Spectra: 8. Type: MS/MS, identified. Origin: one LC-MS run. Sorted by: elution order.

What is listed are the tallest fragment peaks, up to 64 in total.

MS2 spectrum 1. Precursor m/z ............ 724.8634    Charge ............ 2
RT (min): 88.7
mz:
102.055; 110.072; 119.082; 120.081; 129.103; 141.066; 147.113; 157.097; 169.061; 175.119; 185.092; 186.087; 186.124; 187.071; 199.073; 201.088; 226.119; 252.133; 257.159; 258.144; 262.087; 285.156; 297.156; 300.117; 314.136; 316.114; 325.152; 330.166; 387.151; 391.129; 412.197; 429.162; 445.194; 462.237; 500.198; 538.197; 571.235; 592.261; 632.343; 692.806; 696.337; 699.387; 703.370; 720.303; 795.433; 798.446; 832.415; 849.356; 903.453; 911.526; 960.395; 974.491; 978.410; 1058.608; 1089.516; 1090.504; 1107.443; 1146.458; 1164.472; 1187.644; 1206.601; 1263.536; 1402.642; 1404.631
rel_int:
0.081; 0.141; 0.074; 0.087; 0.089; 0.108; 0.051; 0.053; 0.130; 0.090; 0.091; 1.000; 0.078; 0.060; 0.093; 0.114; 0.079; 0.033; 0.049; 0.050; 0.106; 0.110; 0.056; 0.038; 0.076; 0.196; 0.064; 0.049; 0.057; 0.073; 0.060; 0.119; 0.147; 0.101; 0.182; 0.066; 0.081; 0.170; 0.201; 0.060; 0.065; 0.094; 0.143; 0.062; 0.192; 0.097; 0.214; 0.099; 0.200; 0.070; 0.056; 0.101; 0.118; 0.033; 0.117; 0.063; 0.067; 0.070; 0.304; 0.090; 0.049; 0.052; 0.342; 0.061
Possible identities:
1. TC[Carbamidomethyl]EFIVHSLSQK | highly likely, 90%
Precursor error: -0.5 ppm
Protein: Vacuolar protein sorting-associated protein 26C (DSCR3, E1BSI1)
Precursor neutral mass: 1447.712 Da
Order not shown by the fragments: T1-C2, H7-Q11
Peak identities:
* 110.072 = imm. H
* 262.087 = b2
* 798.446 = y7
* 699.387 = y6
* 1187.644 = y10
* 129.103 = y1-H2O
* 120.081 = imm. F
* 102.055 = imm. E
* 391.129 = b3
* 911.526 = y8
* 538.197 = b4
* 147.113 = y1
* 258.144 = y2-NH3
* 257.159 = y2-H2O
* 1058.608 = y9

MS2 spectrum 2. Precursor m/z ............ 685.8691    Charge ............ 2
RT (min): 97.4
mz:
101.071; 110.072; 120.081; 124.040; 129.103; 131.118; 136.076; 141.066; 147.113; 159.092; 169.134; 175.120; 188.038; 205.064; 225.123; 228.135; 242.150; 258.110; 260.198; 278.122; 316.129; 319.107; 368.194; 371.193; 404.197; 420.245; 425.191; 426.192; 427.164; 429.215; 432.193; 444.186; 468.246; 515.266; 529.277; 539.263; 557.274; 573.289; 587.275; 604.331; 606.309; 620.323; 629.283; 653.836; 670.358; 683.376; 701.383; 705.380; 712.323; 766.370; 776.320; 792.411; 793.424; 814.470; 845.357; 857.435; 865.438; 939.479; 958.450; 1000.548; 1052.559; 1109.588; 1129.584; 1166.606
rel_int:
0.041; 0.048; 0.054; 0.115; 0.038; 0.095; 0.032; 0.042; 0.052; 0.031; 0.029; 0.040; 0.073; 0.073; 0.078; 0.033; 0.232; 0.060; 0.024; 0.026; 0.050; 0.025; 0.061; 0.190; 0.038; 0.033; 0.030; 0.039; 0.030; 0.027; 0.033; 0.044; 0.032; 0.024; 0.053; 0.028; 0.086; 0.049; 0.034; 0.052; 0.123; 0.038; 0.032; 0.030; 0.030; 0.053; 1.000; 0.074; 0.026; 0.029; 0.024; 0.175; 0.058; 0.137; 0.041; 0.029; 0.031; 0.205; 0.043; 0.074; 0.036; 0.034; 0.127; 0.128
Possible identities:
1. IQEWIPPTTASK | almost certain, 99%
Precursor error: -0.4 ppm
Protein: NADH dehydrogenase [ubiquinone] 1 alpha subcomplex subunit 12 (NDUFA12, A0A8V0Y6X8)
Precursor neutral mass: 1369.724 Da
Order not shown by the fragments: I1-Q2, P7-S11
Peak identities:
* 701.383 = y7
* 242.150 = b2
* 371.193 = b3
* 814.470 = y8
* 1129.584 = y10
* 557.274 = b4
* 225.123 = b2-NH3
* 1000.548 = y9
* 258.110 = internal QE
* 683.376 = y7-H2O
* 529.277 = a4
* 604.331 = y6
* 147.113 = y1
* 316.129 = internal EW
* 444.186 = internal QEW
* 101.071 = imm. Q
* 620.323 = y11-H2O(2+)
* 129.103 = y1-H2O
* 468.246 = internal PPTTA
* 159.092 = imm. W
* 670.358 = b5
* 539.263 = b4-H2O
* 429.215 = internal EWI
Looks chimeric with: GM[Oxidation]GGLFSVGETTAK/2 at m/z 685.83, with b2 205.064, b4 319.107, y4 420.245, b5 432.193, y6 606.309, y7 705.380, y8 792.411, y9 939.479, y10 1052.559, y11 1109.588, y12 1166.606

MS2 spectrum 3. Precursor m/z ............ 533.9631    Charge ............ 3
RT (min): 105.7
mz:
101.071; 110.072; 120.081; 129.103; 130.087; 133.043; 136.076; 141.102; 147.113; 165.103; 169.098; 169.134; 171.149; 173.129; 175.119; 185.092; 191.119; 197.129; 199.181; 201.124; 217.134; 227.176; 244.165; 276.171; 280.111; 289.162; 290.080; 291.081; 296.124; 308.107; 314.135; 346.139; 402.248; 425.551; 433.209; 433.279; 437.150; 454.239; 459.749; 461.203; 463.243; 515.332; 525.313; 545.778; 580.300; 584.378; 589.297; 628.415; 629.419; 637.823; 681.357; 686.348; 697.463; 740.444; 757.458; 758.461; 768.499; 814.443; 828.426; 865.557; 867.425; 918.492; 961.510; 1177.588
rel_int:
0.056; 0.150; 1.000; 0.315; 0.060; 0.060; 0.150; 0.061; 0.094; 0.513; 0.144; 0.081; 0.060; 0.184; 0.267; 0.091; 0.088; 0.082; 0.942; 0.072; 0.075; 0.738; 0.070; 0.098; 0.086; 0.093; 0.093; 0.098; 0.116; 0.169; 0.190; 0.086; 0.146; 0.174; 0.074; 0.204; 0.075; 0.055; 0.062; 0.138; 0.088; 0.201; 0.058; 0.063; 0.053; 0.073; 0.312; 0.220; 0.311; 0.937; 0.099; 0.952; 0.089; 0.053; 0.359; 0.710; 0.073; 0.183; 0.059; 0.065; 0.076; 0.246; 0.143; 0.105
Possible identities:
1. LIVPSEFKPTSPER | almost certain, 99%
Precursor error: +0.4 ppm
Protein: Anion exchange protein (SLC4A4, A0A8V0XGS8)
Precursor neutral mass: 1598.867 Da
Order not shown by the fragments: T10-E13
Peak identities:
* 120.081 = imm. F
* 686.348 = y6
* 199.181 = a2
* 637.823 = y11(2+)
* 227.176 = b2
* 589.297 = y5
* 175.119 = y1
* 314.135 = internal PSE
* 814.443 = y7
* 425.551 = y11(3+)
* 961.510 = y8
* 461.203 = internal PSEF
* 296.124 = internal PSE-H2O
* 1177.588 = y10
* 276.171 = internal FK
* 185.092 = internal PS
* 197.129 = internal VP
* 169.134 = internal VP-CO
* 545.778 = y9(2+)

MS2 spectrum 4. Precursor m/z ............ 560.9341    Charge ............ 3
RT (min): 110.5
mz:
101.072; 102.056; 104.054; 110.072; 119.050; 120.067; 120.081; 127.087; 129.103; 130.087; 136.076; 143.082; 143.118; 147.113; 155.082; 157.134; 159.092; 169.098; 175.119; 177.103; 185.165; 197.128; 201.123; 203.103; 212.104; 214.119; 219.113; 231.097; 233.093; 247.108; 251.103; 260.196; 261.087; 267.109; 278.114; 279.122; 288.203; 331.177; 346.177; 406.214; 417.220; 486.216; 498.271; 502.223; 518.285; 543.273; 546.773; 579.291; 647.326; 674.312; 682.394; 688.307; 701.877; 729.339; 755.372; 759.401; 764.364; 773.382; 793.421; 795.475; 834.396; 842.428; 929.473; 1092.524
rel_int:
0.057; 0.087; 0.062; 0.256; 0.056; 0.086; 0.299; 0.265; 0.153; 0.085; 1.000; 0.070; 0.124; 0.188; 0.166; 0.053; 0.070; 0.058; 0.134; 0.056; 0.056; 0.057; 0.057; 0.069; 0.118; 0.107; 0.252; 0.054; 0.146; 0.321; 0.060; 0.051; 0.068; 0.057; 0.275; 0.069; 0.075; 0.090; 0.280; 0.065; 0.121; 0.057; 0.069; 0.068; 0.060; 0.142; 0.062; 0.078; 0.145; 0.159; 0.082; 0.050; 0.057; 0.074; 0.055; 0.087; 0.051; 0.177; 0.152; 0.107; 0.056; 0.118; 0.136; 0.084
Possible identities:
1. GPGFTEYGVVMHC[Carbamidomethyl]VK | almost certain, 99%
Precursor error: +0.3 ppm
Protein: DNA-directed RNA polymerase subunit beta (POLR1B, A0A8V0Z9Q2)
Precursor neutral mass: 1679.780 Da
Order not shown by the fragments: G1-P2, F4-E6, G8-V9, C13-V14
Peak identities:
* 136.076 = imm. Y
* 120.081 = imm. F
* 127.087 = a2
* 110.072 = imm. H
* 147.113 = y1
* 773.382 = y6
* 155.082 = b2
* 674.312 = y5
* 129.103 = y1-H2O
* 543.273 = y4
* 929.473 = y8
* 212.104 = b3
* 102.056 = imm. E
* 130.087 = y1-NH3
* 203.103 = internal TE-CO
* 406.214 = y3
* 104.054 = imm. M
* 546.773 = y9(2+)
* 231.097 = internal TE

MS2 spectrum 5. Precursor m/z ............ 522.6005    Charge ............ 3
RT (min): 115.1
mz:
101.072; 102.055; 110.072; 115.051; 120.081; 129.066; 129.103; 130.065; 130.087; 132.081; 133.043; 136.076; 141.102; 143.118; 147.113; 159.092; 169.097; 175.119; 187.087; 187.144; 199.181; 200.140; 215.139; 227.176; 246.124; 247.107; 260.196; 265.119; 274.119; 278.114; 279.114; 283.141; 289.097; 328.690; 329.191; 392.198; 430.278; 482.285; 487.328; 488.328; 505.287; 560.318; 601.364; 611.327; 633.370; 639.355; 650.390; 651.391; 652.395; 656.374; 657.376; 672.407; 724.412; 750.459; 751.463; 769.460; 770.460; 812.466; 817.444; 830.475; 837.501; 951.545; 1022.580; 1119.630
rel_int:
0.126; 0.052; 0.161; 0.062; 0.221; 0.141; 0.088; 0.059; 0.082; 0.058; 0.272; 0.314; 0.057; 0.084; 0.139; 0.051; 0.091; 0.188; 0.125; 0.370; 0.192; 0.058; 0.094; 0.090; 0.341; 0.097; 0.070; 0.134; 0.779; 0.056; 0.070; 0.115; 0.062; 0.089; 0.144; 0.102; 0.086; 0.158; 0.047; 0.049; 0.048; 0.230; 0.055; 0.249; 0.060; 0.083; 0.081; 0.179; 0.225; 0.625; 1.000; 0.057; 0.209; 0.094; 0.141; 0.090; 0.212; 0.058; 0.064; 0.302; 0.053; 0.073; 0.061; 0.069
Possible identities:
1. GAC[Carbamidomethyl]SAPANLLEGLHR | almost certain, 99%
Precursor error: +1.1 ppm
Protein: Scm like with four mbt domains 1 (SFMBT1, A0A8V1A799)
Precursor neutral mass: 1564.780 Da
Order not shown by the fragments: G1-A2, S4-A5, G12-H14
Peak identities:
* 133.043 = imm. C(cam)
* 611.327 = y5
* 560.318 = y10(2+)
* 724.412 = y6
* 175.119 = y1
* 110.072 = imm. H
* 482.285 = y4
* 129.066 = b2
* 101.072 = a2
* 639.355 = y12(2+)
* 951.545 = y8
* 1119.630 = y10
* 289.097 = b3
* 1022.580 = y9
* 837.501 = y7
* 102.055 = imm. E

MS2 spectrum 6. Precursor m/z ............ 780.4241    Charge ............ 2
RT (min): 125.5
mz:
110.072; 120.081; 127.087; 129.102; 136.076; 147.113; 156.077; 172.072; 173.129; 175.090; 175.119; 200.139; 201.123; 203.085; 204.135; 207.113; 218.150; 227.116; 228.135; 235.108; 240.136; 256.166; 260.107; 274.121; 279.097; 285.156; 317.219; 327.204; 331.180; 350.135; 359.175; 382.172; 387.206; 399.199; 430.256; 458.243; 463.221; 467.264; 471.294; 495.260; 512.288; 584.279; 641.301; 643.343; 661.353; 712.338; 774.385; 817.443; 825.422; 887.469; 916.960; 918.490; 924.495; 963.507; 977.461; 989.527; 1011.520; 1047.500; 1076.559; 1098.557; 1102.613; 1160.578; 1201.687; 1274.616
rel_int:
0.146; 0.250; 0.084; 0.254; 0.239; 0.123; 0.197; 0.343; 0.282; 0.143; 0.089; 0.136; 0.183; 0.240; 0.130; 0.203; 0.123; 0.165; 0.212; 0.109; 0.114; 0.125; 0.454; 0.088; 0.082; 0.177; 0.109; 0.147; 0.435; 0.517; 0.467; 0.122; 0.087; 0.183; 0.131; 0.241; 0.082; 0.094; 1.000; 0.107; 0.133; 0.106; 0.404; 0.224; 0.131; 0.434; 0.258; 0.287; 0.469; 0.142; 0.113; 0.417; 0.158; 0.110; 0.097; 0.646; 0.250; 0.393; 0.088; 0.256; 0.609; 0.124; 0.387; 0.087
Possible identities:
1. AMGVVIATGVNTEIGK | almost certain, 99%
Precursor error: -3.4 ppm
Protein: Sarcoplasmic/endoplasmic reticulum calcium ATPase 2 (ATP2A2, Q03669)
Precursor neutral mass: 1558.834 Da
Order not shown by the fragments: A1-M2, G9-V10, N11-E13
Peak identities:
* 989.527 = y10
* 1102.613 = y11
* 359.175 = b4
* 260.107 = b3
* 331.180 = a4
* 918.490 = y9
* 1201.687 = y12
* 817.443 = y8
* 129.102 = y1-H2O
* 458.243 = b5
* 203.085 = b2
* 643.343 = y6-H2O
* 175.090 = a2
* 661.353 = y6
* 204.135 = y2
* 256.166 = internal GVV
* 147.113 = y1
* 317.219 = y3
* 387.206 = internal MGVV

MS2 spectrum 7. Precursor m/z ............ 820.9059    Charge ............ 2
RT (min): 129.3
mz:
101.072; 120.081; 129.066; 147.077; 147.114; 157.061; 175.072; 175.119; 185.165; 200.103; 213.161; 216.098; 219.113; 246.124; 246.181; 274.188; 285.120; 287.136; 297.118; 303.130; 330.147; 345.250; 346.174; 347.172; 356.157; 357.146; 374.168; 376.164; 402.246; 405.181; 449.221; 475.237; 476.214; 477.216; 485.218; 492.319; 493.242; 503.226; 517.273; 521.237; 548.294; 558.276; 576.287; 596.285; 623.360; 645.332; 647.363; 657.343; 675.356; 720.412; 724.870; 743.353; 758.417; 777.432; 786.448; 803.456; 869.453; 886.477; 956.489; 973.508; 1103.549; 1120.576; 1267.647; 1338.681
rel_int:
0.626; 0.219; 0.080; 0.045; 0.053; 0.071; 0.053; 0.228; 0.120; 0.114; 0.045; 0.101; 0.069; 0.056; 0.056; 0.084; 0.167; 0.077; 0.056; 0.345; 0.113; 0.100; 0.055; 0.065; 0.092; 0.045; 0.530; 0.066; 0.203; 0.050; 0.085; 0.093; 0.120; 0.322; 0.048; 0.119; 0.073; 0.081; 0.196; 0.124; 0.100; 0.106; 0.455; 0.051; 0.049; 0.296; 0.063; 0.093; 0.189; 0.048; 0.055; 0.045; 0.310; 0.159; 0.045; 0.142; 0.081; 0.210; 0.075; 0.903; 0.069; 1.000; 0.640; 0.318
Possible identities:
1. SSQAFFSQLQDQVR | almost certain, 99%
Precursor error: +1.1 ppm
Precursor neutral mass: 1639.797 Da
Order not shown by the fragments: none
Peak identities:
* 1120.576 = y9
* 973.508 = y8
* 1267.647 = y10
* 101.072 = imm. Q
* 374.168 = b4
* 303.130 = b3
* 1338.681 = y11
* 758.417 = y6
* 645.332 = y5
* 175.119 = y1
* 120.081 = imm. F
* 886.477 = y7
* 402.246 = y3
* 517.273 = y4
* 285.120 = b3-H2O
* 521.237 = b5
* 200.103 = internal QA
* 216.098 = internal SQ
* 356.157 = b4-H2O
* 274.188 = y2
* 503.226 = b5-H2O
* 869.453 = y7-NH3
* 287.136 = internal SQA
* 956.489 = y8-NH3
* 493.242 = a5
* 157.061 = b2-H2O
* 1103.549 = y9-NH3
* 219.113 = internal AF
* 347.172 = internal QAF
* 724.870 = y12-H2O(2+)
* 346.174 = a4
* 175.072 = b2
* 147.077 = a2

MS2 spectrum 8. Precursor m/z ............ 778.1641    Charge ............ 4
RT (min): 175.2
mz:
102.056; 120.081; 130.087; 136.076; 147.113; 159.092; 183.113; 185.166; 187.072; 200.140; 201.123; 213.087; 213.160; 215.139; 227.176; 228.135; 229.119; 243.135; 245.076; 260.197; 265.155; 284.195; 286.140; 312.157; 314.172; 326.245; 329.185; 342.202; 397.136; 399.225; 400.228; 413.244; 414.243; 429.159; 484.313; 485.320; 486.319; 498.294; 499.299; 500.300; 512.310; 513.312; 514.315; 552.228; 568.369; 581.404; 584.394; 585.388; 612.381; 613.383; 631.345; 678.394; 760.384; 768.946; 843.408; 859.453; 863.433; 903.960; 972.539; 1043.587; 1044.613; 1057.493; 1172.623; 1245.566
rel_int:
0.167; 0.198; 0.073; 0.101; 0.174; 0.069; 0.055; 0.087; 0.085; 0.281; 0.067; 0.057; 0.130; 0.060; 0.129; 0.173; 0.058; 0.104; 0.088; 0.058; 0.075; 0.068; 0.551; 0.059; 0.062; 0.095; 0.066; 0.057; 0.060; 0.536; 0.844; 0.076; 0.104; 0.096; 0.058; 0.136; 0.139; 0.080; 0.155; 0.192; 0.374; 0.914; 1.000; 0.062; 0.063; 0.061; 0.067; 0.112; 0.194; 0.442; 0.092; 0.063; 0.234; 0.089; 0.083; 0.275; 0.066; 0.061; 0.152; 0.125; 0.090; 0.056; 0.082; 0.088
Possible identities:
1. NLTTSTDAVAVVHSTDLVIEAIVENQEIK | highly likely, 90%
Precursor error: +2.7 ppm
Protein: Hydroxyacyl-coenzyme A dehydrogenase, mitochondrial (HADH, A0A8V0XIM8)
Precursor neutral mass: 3108.627 Da
Order not shown by the fragments: N1-L2, T4-V12, H13-L17, V18-E20, N25-E27
Peak identities:
* 200.140 = a2
* 859.453 = y7
* 760.384 = y6
* 147.113 = y1
* 228.135 = b2
* 102.056 = imm. E
* 972.539 = y8
* 1043.587 = y9
* 631.345 = y5
* 1172.623 = b12
* 130.087 = y1-NH3
* 329.185 = b3
* 863.433 = b17(2+)
* 903.960 = b18-H2O(2+)
* 312.157 = b3-NH3
* 260.197 = y2

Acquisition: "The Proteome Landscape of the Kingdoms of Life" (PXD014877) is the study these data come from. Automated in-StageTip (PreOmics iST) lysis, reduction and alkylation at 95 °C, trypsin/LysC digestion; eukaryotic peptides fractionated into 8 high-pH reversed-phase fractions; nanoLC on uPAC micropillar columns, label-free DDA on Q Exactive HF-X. Conditions of this sample: organism: Gallus gallus; fraction: high-pH fraction 7. enzyme=trypsin. The method of fragmentation was HCD.